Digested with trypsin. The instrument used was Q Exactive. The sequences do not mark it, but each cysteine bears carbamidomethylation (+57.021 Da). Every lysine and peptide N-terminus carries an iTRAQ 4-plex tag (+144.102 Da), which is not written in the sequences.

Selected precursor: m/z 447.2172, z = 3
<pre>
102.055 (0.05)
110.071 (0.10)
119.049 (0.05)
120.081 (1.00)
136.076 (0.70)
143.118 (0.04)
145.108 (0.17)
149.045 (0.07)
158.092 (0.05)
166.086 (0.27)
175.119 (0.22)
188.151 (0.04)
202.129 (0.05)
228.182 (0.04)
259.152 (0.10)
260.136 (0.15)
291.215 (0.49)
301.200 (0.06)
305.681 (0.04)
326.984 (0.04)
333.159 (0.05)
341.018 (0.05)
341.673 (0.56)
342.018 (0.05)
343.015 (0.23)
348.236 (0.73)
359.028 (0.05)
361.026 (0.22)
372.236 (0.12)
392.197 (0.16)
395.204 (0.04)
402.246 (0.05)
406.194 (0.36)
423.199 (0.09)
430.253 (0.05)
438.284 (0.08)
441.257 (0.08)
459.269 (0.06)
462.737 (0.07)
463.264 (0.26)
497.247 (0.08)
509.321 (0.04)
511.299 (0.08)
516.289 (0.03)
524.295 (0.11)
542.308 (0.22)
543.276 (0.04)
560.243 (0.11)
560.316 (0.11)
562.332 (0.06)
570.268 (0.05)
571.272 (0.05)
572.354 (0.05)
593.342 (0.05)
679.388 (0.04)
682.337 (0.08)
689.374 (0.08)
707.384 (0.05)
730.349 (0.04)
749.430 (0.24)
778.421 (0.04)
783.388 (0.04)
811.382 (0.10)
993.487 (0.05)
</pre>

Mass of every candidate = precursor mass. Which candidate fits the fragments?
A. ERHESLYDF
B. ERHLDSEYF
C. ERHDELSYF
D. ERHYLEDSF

Option C.

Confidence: high, 99%
Fragment annotation: y(1) at 166.086; b(2) at 430.253; b(4) at 682.337; b(4)(2+) at 341.673; b(5) at 811.382; b(5)(2+) at 406.194; b(6)(2+) at 462.737; b(4)-NH3(2+) at 333.159; b(7)-H2O at 993.487; b(7)-H2O(2+) at 497.247; a(5) at 783.388; E immonium at 102.055; H immonium at 110.071; F immonium at 120.081; Y immonium at 136.076; tag ion at 145.108